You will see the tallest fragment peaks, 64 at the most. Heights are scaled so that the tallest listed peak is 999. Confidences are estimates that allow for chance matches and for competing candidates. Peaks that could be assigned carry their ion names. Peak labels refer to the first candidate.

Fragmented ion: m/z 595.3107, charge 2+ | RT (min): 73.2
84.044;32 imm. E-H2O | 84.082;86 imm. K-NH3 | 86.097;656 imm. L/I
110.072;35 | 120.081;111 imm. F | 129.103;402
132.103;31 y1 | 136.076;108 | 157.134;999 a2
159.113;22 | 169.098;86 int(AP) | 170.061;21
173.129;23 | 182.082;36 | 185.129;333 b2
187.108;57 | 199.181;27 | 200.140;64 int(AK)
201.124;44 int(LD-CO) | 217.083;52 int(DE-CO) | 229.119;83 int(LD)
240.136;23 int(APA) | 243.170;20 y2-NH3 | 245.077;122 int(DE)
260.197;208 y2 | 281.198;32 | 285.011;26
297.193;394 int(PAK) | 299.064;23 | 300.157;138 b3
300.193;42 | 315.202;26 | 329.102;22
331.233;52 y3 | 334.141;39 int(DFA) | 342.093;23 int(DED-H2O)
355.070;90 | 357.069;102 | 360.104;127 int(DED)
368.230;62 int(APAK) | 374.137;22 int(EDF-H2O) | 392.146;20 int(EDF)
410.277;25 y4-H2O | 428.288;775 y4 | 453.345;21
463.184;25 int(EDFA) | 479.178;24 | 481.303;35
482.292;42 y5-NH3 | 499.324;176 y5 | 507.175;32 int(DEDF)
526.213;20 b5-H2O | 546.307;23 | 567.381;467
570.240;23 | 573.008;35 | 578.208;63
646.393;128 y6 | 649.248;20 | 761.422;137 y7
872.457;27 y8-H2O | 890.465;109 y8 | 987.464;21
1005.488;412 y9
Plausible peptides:
* ALDEDFAPAKL - 99%
Modifications: none
Chemical formula: C54H84N12O18
Intensity explained: 76%
Backbone bonds with an ion: 9 of 10
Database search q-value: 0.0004
From protein: LON peptidase N-terminal domain and RING finger protein 1 (LONRF1, Q17RB8)
Residues: 307-317
Taxon: Homo sapiens
Measured neutral mass: 1188.607 Da
Stretches of unproven order: A1-L2

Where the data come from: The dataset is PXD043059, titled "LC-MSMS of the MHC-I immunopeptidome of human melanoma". Organism: Homo sapiens. Experimental condition: extract: MHC class I immunoprecipitated peptides. Protease: none. Spectra from orbitrap.